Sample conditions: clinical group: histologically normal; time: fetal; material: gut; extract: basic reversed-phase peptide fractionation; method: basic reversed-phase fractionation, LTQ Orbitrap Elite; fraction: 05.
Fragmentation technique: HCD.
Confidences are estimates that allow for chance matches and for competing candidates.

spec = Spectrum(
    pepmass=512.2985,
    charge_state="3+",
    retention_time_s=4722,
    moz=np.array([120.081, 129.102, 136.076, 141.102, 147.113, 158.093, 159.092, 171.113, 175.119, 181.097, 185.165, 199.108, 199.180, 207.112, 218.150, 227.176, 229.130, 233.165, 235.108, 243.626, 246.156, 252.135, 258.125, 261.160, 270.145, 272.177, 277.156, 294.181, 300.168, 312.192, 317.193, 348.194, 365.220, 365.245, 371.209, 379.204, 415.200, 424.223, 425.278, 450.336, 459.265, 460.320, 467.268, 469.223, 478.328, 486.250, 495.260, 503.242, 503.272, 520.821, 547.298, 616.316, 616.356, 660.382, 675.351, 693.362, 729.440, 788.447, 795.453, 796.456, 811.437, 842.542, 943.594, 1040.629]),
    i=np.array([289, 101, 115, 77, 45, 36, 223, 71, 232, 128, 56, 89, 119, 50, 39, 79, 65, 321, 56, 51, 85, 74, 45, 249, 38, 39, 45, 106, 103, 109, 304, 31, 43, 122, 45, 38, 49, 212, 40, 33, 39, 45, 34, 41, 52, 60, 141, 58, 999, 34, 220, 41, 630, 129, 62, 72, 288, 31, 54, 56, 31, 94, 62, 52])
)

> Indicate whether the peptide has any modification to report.
The answer is no.

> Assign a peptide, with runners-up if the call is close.
FLYAPTILLWAAR
Assignment confidence: firm, 99%

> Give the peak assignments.
503.27 = y4, 616.36 = y5, 233.17 = a2, 317.19 = y3, 120.08 = Imm-F, 729.44 = y6, 261.16 = b2, 175.12 = y1, 159.09 = Imm-W, 424.22 = b3, 495.26 = b4, 181.10 = internal PT-H2O, 199.18 = internal IL-CO, 136.08 = Imm-Y, 312.19 = internal PTI, 294.18 = internal PTI-H2O, 300.17 = y3-NH3, 199.11 = internal PT, 246.16 = y2, 227.18 = internal IL, 252.14 = internal APT-H2O, 693.36 = b6, 171.11 = internal PT-CO, 229.13 = y2-NH3, 675.35 = b6-H2O, 486.25 = y4-NH3, 235.11 = internal YA, 1040.63 = y9, 243.63 = y4-NH3++, 207.11 = internal YA-CO, 258.13 = internal WA, 371.21 = internal LWA, 277.16 = internal LY, 365.22 = y6++, 425.28 = internal PTIL, 270.15 = internal APT, 158.09 = y1-NH3, 520.82 = y9++, 467.27 = a4, 348.19 = internal LYA

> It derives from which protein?
Alpha-fetoprotein (AFP, P02771), residues 172 to 184.

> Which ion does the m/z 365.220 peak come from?
The peak at m/z 365.220 is assigned to y6++, which represents the last 6 residues (LLWAAR), charge 2+.